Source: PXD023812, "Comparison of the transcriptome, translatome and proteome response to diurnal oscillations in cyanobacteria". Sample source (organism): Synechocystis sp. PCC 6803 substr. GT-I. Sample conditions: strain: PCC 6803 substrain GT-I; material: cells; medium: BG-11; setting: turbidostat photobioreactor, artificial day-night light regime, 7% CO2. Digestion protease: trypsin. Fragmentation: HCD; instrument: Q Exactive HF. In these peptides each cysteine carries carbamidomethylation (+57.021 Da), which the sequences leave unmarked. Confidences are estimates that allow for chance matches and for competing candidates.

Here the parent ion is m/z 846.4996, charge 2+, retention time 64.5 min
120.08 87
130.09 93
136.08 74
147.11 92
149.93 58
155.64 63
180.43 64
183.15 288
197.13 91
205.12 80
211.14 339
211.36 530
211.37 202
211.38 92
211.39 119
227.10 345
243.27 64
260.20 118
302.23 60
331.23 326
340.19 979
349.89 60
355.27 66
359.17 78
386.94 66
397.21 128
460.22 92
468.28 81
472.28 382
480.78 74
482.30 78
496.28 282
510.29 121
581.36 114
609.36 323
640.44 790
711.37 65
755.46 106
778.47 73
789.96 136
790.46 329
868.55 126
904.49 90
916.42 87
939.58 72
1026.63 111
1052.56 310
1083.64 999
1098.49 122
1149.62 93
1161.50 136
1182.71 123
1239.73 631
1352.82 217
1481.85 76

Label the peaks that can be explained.
130.09 [y1-NH3+]; 147.11 [y1+]; 183.15 [a2+]; 211.14 [b2+]; 227.10 [PE internal]; 260.20 [y2+]; 331.23 [y3+]; 340.19 [b3+]; 397.21 [PELG internal]; 482.30 [a5+]; 496.28 [PELGV internal]; 510.29 [b5+]; 581.36 [a6+]; 609.36 [b6+]; 640.44 [y6+]; 755.46 [y7+]; 789.96 [y16++]; 868.55 [y8+]; 939.58 [y9+]; 1026.63 [y10+]; 1052.56 [b11+]; 1083.64 [y11+]; 1149.62 [b12+]; 1182.71 [y12+]; 1239.73 [y13+]; 1352.82 [y14+]; 1481.85 [y15+]

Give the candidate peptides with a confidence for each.
* LPELGVGSALDPLVALK (0.99)

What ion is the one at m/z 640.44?
The ion observed at m/z 640.44 is y6+. It represents the last 6 residues (PLVALK), charge 1+.